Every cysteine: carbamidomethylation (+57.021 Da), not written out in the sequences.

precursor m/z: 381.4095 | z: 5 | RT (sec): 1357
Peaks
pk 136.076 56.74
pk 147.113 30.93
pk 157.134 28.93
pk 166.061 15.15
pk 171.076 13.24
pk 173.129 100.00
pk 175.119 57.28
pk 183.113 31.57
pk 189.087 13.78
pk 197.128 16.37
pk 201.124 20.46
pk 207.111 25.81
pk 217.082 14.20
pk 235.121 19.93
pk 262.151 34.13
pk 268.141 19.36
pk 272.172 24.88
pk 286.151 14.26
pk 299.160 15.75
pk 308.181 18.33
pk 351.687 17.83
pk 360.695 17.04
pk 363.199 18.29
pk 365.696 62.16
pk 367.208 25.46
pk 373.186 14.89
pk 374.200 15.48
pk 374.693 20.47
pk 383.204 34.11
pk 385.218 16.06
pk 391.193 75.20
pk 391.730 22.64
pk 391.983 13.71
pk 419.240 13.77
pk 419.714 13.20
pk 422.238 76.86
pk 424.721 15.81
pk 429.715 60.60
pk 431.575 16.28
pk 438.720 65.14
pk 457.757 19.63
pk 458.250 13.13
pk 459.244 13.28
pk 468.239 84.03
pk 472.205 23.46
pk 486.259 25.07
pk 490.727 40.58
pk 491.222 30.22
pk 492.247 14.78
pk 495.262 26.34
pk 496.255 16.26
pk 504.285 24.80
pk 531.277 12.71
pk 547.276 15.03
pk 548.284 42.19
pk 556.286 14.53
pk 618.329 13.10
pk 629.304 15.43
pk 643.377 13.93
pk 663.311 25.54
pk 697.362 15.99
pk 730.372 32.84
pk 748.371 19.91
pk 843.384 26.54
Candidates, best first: {"ERVEPHQLAIDRPSQK": "99%"}
Mods: none; Precursor mass error: +2.1 ppm; Cleavages seen: 10 of 15; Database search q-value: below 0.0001; From protein: Alpha-tubulin N-acetyltransferase 1 (ATAT1, Q5SQI0); Taxon: Homo sapiens; Neutral mass: 1902.011 Da; Residues whose order the peaks leave open: E1-R2, E4-P5, R12-Q15
Labelled peaks: {"147.113": "y1", "268.141": "b2-18", "286.151": "b2", "308.181": "y5^2", "365.696": "y6^2", "367.208": "b3-18", "374.693": "b6^2", "385.218": "b3", "422.238": "y7^2", "429.715": "b7-18^2", "431.575": "y11^3", "438.720": "b7^2", "457.757": "y8^2", "486.259": "b8-18^2", "495.262": "b8^2", "496.255": "b4-18", "748.371": "b6"}

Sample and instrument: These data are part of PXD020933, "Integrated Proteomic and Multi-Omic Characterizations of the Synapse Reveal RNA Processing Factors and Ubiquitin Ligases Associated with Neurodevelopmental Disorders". The study's record names Homo sapiens and Mus musculus. Sample details: strain: hiPSC-derived induced neurons; material: induced neurons; time: 3 weeks; extract: postsynaptic density fraction. Enzyme: trypsin. Instrument: Q Exactive; fragmentation: HCD.